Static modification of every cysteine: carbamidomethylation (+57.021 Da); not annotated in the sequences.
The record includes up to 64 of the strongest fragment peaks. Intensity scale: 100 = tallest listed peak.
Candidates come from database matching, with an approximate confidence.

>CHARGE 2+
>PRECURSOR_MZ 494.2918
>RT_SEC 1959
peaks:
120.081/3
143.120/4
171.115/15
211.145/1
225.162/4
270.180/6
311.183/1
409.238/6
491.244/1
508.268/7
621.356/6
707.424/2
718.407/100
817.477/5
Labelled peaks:
508.268: y3
621.356: y4
311.183: y4++
718.407: y5
817.477: y6
409.238: y6++
171.115: b2
270.180: b3
491.244: y3-NH3
143.120: a2
211.145: int(PL)
120.081: immonium F
Candidate: GLVPLWFR
Estimated probability: 99%
Modified residues: none
Molecular formula: C50H74N12O9
Error: -1.1 ppm
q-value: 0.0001
Measured neutral mass: 986.569 Da
Stretches of unproven order: G1-L2, W6-R8

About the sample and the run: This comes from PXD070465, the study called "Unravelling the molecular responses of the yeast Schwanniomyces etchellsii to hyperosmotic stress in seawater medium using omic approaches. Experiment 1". The peptides come from proteins digested with trypsin. The spectra were recorded on TripleTOF 6600+.